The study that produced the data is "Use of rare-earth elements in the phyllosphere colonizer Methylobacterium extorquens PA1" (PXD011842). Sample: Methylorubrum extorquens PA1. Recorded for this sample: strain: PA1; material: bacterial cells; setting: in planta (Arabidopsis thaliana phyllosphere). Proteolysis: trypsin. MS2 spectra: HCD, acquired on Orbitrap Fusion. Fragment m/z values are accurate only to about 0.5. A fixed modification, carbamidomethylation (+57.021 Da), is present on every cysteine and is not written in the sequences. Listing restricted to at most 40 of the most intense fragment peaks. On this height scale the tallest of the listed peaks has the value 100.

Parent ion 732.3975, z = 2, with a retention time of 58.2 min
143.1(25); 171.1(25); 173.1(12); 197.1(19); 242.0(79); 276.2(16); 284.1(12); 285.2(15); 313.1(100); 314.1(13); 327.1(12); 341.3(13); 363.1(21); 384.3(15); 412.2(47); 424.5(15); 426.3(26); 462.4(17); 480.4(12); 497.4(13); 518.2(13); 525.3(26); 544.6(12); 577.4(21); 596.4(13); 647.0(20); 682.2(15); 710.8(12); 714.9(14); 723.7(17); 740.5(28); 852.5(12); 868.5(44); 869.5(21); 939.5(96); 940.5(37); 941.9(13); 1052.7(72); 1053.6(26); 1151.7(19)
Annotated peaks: y3 = 363.1, y4 = 462.4, y5 = 577.4, y6 = 740.5, y7 = 868.5, y8 = 939.5, y9 = 1052.7, y10 = 1151.7, b2 = 171.1, b3 = 242.0, b4 = 313.1, b5 = 412.2, b6 = 525.3, b7 = 596.4, a2 = 143.1, a4 = 285.2, a5 = 384.3, a6 = 497.4, prec-H2O++ = 723.7, y8 M+1 = 940.5, y9 M+1 = 1053.6
Potential peptides:
- AVAAVIAQYDVTSR, probability 99%
Modifications: none
Formula: C64H106N18O21
Theoretical neutral mass: 1462.7780 Da
Precursor error: +1.7 ppm
Order not shown by the fragments: A1-V2, T12-R14